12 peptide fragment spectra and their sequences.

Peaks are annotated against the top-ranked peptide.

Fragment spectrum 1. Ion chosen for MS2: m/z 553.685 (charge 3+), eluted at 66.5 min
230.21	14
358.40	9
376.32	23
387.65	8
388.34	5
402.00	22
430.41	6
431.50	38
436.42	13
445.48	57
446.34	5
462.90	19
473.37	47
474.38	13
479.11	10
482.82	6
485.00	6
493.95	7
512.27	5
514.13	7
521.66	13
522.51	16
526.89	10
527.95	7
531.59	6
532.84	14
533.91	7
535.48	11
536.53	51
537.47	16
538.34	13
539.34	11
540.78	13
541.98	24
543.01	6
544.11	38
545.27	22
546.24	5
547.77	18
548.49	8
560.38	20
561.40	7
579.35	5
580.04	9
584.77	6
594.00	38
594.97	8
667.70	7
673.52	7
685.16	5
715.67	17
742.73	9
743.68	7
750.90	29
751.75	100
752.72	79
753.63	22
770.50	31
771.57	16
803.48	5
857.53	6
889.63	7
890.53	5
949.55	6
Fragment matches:
- 376.32: y(1)+
- 473.37: y(2)+
- 560.38: y(3)+
- 673.52: y(4)+
- 770.50: y(5)+
- 857.53: y(6)+
- 715.67: b(2)+
- 402.00: b(3)++
- 889.63: b(4)+
- 445.48: b(4)++
- 493.95: b(5)++
- 594.00: b(7)++
- 436.42: b(4)-H2O++
- 358.40: b(2)++ or y(1)-H2O+
- 547.77: precursor-H2O+++
- 474.38: y(2)+ M+1
- 561.40: y(3)+ M+1
- 771.57: y(5)+ M+1
- 890.53: b(4)+ M+1
Possible sequences:
#1 [TMT6plex]-K[TMT6plex]QSSPISPK[TMT6plex]	0.99
PTMs: a TMT 6/10/11-plex tag on the N-terminus, a TMT 6/10/11-plex tag on K1 and a TMT 6/10/11-plex tag on K9
Elemental formula: C66[13C]12H134N15[15N]3O20
Calculated monoisotopic mass: 1658.0335 Da
Matched intensity: 34%
Protein's organism: Homo sapiens

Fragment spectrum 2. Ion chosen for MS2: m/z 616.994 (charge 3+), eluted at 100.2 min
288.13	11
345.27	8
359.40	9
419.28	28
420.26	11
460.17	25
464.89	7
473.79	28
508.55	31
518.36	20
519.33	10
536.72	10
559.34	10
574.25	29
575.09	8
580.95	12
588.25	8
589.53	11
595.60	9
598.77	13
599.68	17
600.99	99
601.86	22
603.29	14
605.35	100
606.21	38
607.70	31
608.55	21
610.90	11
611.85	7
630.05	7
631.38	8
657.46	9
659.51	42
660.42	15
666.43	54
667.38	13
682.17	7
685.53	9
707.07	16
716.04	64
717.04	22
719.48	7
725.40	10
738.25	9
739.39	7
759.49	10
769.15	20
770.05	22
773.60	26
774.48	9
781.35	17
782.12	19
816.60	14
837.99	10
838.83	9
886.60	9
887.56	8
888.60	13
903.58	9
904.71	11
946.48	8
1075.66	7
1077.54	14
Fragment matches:
- 288.13: y(2)+
- 419.28: y(3)+
- 518.36: y(4)+
- 759.49: y(6)+
- 816.60: y(7)+
- 903.58: y(8)+
- 460.17: b(2)+
- 588.25: b(3)+
- 946.48: b(6)+
- 666.43: b(10)++
- 716.04: b(11)++
- 781.35: b(12)++
- 837.99: b(13)++
- 508.55: b(7)-H2O++
- 600.99: b(9)-H2O++
- 657.46: b(10)-H2O++
- 707.07: b(11)-H2O++
- 359.40: b(1)+ or b(4)++
- 631.38: y(5)+ or y(11)++
Possible sequences:
#1 [TMT6plex]-ETQEQTSGQLVMLR	0.90
PTMs: a TMT 6/10/11-plex tag on the N-terminus
Elemental formula: C74[13C]4H134N21[15N]O27S
Calculated monoisotopic mass: 1847.9614 Da
Matched intensity: 38%
Protein's organism: Homo sapiens

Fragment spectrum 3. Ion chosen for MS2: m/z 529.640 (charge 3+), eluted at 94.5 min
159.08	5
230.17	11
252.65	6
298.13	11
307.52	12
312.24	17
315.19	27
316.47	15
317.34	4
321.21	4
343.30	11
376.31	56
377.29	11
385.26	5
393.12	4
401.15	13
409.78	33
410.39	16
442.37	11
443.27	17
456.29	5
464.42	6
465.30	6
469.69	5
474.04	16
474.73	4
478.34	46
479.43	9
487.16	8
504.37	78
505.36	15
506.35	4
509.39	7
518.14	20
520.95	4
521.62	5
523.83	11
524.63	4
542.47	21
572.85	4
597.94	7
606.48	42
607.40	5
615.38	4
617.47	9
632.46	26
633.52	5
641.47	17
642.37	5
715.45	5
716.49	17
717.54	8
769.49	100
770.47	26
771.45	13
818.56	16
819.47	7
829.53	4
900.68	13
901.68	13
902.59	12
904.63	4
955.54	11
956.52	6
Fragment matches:
- 376.31: y(1)+
- 504.37: y(2)+
- 632.46: y(3)+
- 818.56: y(4)+
- 409.78: y(4)++
- 474.04: y(5)++
- 572.85: y(7)++
- 443.27: b(2)+
- 641.47: b(4)+
- 321.21: b(4)++
- 769.49: b(5)+
- 385.26: b(5)++
- 955.54: b(6)+
- 478.34: b(6)++
- 542.47: b(7)++
- 606.48: b(8)++
- 615.38: y(3)-NH3+
- 312.24: b(4)-H2O++
- 523.83: precursor-H2O+++
- 159.08: immonium W
- 377.29: y(1)+ M+1
- 505.36: y(2)+ M+1
- 633.52: y(3)+ M+1
- 642.37: b(4)+ M+1
- 770.47: b(5)+ M+1
- 819.47: y(4)+ M+1
- 956.52: b(6)+ M+1
Possible sequences:
#1 [TMT6plex]-VNPTQWQQK[TMT6plex]	0.99
PTMs: a TMT 6/10/11-plex tag on the N-terminus and a TMT 6/10/11-plex tag on K9
Elemental formula: C66[13C]8H117N17[15N]2O19
Calculated monoisotopic mass: 1585.8982 Da
Matched intensity: 64%
Protein's organism: Homo sapiens

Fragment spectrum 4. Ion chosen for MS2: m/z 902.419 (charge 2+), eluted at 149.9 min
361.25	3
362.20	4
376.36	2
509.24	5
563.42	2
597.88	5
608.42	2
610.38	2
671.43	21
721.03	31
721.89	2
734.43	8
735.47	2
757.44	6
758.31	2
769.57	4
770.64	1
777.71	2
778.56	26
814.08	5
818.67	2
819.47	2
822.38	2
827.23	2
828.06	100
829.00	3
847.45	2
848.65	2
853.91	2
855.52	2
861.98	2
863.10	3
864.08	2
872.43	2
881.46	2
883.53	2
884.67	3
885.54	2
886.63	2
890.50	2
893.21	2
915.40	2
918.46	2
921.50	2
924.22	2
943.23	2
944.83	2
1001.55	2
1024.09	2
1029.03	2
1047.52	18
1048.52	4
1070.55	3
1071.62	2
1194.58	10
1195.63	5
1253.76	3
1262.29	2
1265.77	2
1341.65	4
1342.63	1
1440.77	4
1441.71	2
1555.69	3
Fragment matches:
- 610.38: y(5)+
- 757.44: y(6)+
- 1070.55: y(9)+
- 361.25: b(1)+
- 734.43: b(5)+
- 918.46: b(7)+
- 1047.52: b(8)+
- 1194.58: b(9)+
- 1341.65: b(10)+
- 1440.77: b(11)+
- 1555.69: b(12)+
- 735.47: b(5)+ M+1
- 758.31: y(6)+ M+1
- 1048.52: b(8)+ M+1
- 1071.62: y(9)+ M+1
- 1195.63: b(9)+ M+1
- 1342.63: b(10)+ M+1
- 1441.71: b(11)+ M+1
Possible sequences:
#1 [TMT6plex]-MAMGNPSEFFVDVM	0.99
PTMs: a TMT 6/10/11-plex tag on the N-terminus
Elemental formula: C77[13C]4H123N16[15N]O23S3
Calculated monoisotopic mass: 1802.8244 Da
Matched intensity: 23%

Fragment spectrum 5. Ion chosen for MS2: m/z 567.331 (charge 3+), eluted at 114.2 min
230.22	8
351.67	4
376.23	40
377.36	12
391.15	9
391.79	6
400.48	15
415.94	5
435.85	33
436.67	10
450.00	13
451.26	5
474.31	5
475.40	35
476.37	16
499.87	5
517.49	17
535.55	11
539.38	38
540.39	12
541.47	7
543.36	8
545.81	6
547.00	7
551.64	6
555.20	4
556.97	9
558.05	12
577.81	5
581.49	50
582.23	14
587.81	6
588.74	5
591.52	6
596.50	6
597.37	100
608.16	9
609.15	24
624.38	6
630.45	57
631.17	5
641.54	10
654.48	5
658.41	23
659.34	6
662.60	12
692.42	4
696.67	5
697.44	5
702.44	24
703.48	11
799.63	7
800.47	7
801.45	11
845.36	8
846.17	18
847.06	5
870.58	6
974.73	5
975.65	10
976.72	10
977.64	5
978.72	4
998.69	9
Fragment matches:
- 376.23: y(1)+
- 539.38: y(2)+
- 702.44: y(3)+
- 415.94: y(4)++
- 451.26: y(5)++
- 641.54: b(4)+
- 799.63: b(6)+
- 400.48: b(6)++
- 870.58: b(7)+
- 435.85: b(7)++
- 998.69: b(8)+
- 499.87: b(8)++
- 581.49: b(9)++
- 624.38: b(4)-NH3+
- 377.36: y(1)+ M+1
- 540.39: y(2)+ M+1
- 703.48: y(3)+ M+1
Possible sequences:
#1 [TMT6plex]-QGLISAAQYYK[TMT6plex]	0.99
PTMs: a TMT 6/10/11-plex tag on the N-terminus and a TMT 6/10/11-plex tag on K11
Elemental formula: C73[13C]8H128N16[15N]2O21
Calculated monoisotopic mass: 1698.9711 Da
Matched intensity: 33%
Protein's organism: Homo sapiens

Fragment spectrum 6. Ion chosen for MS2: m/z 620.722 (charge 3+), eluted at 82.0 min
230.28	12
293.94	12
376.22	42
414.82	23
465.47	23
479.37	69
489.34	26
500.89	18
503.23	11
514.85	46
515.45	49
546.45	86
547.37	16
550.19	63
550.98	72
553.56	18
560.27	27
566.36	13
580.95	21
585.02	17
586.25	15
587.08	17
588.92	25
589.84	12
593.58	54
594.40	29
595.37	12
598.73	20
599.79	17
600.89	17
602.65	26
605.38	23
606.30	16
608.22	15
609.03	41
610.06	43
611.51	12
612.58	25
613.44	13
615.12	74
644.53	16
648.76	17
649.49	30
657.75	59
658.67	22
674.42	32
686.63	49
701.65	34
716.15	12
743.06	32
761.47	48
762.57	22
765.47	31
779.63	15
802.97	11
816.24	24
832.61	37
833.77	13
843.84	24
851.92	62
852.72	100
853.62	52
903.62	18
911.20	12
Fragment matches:
- 376.22: y(1)+
- 489.34: y(2)+
- 546.45: y(3)+
- 674.42: y(4)+
- 761.47: y(5)+
- 832.61: y(6)+
- 903.62: y(7)+
- 580.95: y(9)++
- 414.82: b(3)++
- 479.37: b(4)++
- 514.85: b(5)++
- 550.19: b(6)++
- 657.75: b(8)++
- 686.63: b(9)++
- 743.06: b(10)++
- 585.02: b(7)-H2O++
- 547.37: y(3)+ M+1
- 762.57: y(5)+ M+1
- 833.77: y(6)+ M+1
Possible sequences:
#1 [TMT6plex]-K[TMT6plex]IQEAASQGLK[TMT6plex]	0.99
PTMs: a TMT 6/10/11-plex tag on the N-terminus, a TMT 6/10/11-plex tag on K1 and a TMT 6/10/11-plex tag on K11
Elemental formula: C74[13C]12H149N18[15N]3O23
Calculated monoisotopic mass: 1859.1449 Da
Matched intensity: 37%
Protein's organism: Homo sapiens

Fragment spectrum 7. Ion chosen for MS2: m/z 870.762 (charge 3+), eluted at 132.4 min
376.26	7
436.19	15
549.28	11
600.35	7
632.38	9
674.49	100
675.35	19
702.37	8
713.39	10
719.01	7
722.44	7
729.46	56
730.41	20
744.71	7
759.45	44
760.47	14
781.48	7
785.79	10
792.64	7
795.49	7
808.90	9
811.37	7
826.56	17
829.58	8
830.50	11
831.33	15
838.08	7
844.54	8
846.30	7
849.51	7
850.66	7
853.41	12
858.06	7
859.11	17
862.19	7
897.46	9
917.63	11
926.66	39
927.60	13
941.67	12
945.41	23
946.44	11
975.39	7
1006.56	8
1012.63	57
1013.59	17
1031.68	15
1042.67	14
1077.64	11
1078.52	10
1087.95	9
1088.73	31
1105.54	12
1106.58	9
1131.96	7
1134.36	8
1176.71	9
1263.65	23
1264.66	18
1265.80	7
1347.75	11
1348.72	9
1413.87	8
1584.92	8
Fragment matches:
- 436.19: y(4)+
- 549.28: y(5)+
- 759.45: y(7)+
- 830.50: y(8)+
- 945.41: y(9)+
- 1105.54: y(10)+
- 1176.71: y(11)+
- 1263.65: y(12)+
- 632.38: b(4)+
- 1006.56: b(7)+
- 1077.64: b(8)+
- 1347.75: b(11)+
- 674.49: b(11)++
- 926.66: b(16)++
- 1031.68: b(18)++
- 1087.95: b(19)++
- 850.66: y(17)-H2O++
- 917.63: b(16)-H2O++
- 760.47: y(7)+ M+1
- 946.44: y(9)+ M+1
- 1264.66: y(12)+ M+1
- 1348.72: b(11)+ M+1
Possible sequences:
#1 [TMT6plex]-DSSLTC[Carbamidomethyl]LAGNVSAC[Carbamidomethyl]DAPILSSSR	0.99
PTMs: a TMT 6/10/11-plex tag on the N-terminus, carbamidomethylation on C6 and carbamidomethylation on C14
Elemental formula: C103[13C]4H181N30[15N]O40S2
Calculated monoisotopic mass: 2609.2628 Da
Matched intensity: 45%
Protein's organism: Homo sapiens

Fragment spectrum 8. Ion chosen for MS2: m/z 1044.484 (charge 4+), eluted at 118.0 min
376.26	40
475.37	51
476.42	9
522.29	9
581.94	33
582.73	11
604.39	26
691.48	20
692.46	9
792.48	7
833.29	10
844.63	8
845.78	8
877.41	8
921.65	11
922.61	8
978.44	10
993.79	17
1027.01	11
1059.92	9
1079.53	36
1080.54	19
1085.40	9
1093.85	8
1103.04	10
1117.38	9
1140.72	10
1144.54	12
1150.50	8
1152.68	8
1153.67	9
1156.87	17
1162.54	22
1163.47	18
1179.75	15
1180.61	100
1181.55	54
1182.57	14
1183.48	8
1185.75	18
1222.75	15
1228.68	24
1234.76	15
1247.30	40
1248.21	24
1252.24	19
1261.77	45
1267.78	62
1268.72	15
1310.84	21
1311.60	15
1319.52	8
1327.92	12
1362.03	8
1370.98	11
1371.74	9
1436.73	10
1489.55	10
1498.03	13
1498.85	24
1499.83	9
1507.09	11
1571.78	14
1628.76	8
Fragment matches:
- 376.26: y(1)+
- 475.37: y(2)+
- 604.39: y(3)+
- 691.48: y(4)+
- 792.48: y(5)+
- 921.65: y(6)+
- 1247.30: y(20)++
- 1370.98: y(22)++
- 877.41: b(6)+
- 978.44: b(7)+
- 1079.53: b(8)+
- 1180.61: b(9)+
- 1319.52: b(23)++
- 1162.54: b(9)-H2O+
- 476.42: y(2)+ M+1
- 692.46: y(4)+ M+1
- 922.61: y(6)+ M+1
- 1080.54: b(8)+ M+1
- 1163.47: b(9)-H2O+ M+1
- 1181.55: b(9)+ M+1
Possible sequences:
#1 [TMT6plex]-ESDSTQTTTPSASC[Carbamidomethyl]PESNSVNQVEDMEIETSEVK[TMT6plex]	0.90
PTMs: a TMT 6/10/11-plex tag on the N-terminus, carbamidomethylation on C14 and a TMT 6/10/11-plex tag on K34
Elemental formula: C163[13C]8H278N42[15N]2O72S2
Calculated monoisotopic mass: 4173.9095 Da
Matched intensity: 44%
Protein's organism: Homo sapiens

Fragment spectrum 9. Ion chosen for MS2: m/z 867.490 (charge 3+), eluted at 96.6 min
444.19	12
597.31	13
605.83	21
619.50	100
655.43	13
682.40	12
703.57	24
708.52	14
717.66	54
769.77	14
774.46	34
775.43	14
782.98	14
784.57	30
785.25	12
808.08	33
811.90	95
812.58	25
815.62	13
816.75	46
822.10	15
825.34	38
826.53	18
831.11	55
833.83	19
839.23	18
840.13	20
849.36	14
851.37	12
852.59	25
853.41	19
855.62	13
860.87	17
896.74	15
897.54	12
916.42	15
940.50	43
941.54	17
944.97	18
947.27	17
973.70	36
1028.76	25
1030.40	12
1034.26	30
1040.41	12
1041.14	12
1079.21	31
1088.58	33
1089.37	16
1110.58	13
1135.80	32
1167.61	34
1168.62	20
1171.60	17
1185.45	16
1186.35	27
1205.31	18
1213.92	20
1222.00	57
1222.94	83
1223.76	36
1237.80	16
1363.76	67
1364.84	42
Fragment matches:
- 655.43: y(7)+
- 940.50: y(12)+
- 1110.58: y(14)+
- 1167.61: y(15)+
- 1363.76: y(17)+
- 682.40: y(17)++
- 896.74: y(19)++
- 947.27: y(20)++
- 1028.76: y(21)++
- 1079.21: y(22)++
- 1135.80: y(23)++
- 708.52: b(4)+
- 1237.80: b(7)+
- 619.50: b(7)++
- 717.66: b(9)++
- 774.46: b(11)++
- 831.11: b(12)++
- 916.42: b(15)++
- 944.97: b(16)++
- 973.70: b(17)++
- 1185.45: b(22)++
- 1213.92: b(23)++
- 822.10: b(12)-H2O++
- 444.19: b(2)+ or y(5)-NH3+
- 941.54: y(12)+ M+1
- 1168.62: y(15)+ M+1
- 1364.84: y(17)+ M+1
Possible sequences:
#1 [TMT6plex]-TLTYTAK[TMT6plex]PVGGIGGGGGPPTGAGR	0.99
PTMs: a TMT 6/10/11-plex tag on the N-terminus and a TMT 6/10/11-plex tag on K7
Elemental formula: C109[13C]8H192N30[15N]2O34
Calculated monoisotopic mass: 2599.4488 Da
Matched intensity: 46%
Protein's organism: Homo sapiens

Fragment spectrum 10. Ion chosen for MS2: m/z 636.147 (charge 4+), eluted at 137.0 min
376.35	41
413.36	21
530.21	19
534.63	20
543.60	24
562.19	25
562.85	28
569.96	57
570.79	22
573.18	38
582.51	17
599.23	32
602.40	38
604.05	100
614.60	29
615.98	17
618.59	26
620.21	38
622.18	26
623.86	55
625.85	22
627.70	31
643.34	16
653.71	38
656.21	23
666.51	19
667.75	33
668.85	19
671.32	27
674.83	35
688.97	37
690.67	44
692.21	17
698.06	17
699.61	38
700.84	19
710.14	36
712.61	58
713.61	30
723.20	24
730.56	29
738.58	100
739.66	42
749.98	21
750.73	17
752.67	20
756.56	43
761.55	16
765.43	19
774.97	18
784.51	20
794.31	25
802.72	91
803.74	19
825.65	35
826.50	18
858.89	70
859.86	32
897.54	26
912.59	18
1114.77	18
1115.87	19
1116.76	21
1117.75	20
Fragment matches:
- 604.05: y(8)++
- 653.71: y(9)++
- 710.14: y(10)++
- 738.58: y(11)++
- 802.72: y(12)++
- 858.89: y(13)++
- 573.18: y(13)+++
- 712.61: b(5)+
- 825.65: b(6)+
- 756.56: b(17)+++
- 582.51: b(4)-NH3+
- 752.67: y(6)+ or y(18)+++
- 713.61: b(5)+ M+1
- 826.50: b(6)+ M+1
Possible sequences:
#1 [TMT6plex]-GVVNLLLQGLVPK[TMT6plex]PHLETR	0.99
PTMs: a TMT 6/10/11-plex tag on the N-terminus and a TMT 6/10/11-plex tag on K13
Elemental formula: C111[13C]8H203N29[15N]2O29
Calculated monoisotopic mass: 2540.5572 Da
Matched intensity: 34%
Protein's organism: Homo sapiens

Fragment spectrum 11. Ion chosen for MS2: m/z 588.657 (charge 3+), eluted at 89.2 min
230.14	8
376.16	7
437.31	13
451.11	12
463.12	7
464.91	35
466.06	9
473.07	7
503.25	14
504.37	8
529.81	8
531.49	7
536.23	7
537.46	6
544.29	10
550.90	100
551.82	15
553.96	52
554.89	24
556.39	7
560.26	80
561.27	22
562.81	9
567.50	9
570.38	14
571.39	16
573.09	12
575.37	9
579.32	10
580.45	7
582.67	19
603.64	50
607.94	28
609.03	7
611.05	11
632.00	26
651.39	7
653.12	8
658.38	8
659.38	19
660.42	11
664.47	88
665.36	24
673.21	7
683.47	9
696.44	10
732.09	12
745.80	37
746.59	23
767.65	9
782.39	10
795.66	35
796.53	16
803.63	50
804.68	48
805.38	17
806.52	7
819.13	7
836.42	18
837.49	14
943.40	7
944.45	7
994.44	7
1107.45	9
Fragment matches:
- 437.31: y(3)+
- 836.42: y(7)+
- 611.05: y(10)++
- 544.29: b(3)+
- 464.91: b(6)++
- 550.90: b(8)++
- 607.94: b(9)++
- 745.80: b(11)++
- 795.66: b(12)++
- 658.38: y(11)-H2O++
- 683.47: b(4)-NH3+
- 782.39: b(5)-NH3+
- 664.47: y(5)+ or b(10)++
- 582.67: precursor-H2O+++
Possible sequences:
#1 [TMT6plex]-NSLRVEGDNIYVR	0.98
PTMs: a TMT 6/10/11-plex tag on the N-terminus
Elemental formula: C73[13C]4H127N22[15N]O24
Calculated monoisotopic mass: 1762.9529 Da
Matched intensity: 35%
Protein's organism: Homo sapiens

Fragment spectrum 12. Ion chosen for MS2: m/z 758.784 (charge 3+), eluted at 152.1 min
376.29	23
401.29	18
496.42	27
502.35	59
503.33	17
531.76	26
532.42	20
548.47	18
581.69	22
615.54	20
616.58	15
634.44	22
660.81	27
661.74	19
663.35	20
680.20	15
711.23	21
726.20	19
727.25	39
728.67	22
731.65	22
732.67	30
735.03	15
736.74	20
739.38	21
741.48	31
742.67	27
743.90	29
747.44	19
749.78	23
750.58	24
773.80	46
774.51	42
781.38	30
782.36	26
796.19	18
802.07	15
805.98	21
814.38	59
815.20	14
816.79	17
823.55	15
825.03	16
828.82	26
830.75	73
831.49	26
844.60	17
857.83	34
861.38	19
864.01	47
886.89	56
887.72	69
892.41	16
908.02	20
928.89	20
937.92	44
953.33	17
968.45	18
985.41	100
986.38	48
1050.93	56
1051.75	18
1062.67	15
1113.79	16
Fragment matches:
- 401.29: y(3)+
- 502.35: y(4)+
- 615.54: y(5)+
- 728.67: y(6)+
- 857.83: y(7)+
- 1113.79: y(9)+
- 634.44: b(3)+
- 844.60: b(5)+
- 1062.67: b(7)+
- 581.69: b(8)++
- 773.80: b(11)++
- 830.75: b(12)++
- 886.89: b(13)++
- 937.92: b(14)++
- 1050.93: b(16)++
- 985.41: y(8)+ or b(15)-H2O++
Possible sequences:
#1 [TMT6plex]-QYLPIFAVQQELLTIIR	0.99
PTMs: a TMT 6/10/11-plex tag on the N-terminus
Elemental formula: C105[13C]4H177N24[15N]O27
Calculated monoisotopic mass: 2273.3350 Da
Matched intensity: 34%
Protein's organism: Homo sapiens

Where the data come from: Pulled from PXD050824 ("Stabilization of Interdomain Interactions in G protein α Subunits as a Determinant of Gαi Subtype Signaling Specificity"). Organism(s): Homo sapiens. Digestion protease: trypsin. Spectra were recorded on Orbitrap Fusion using CID fragmentation. Fragment masses are of low resolution, good to about 0.5 m/z.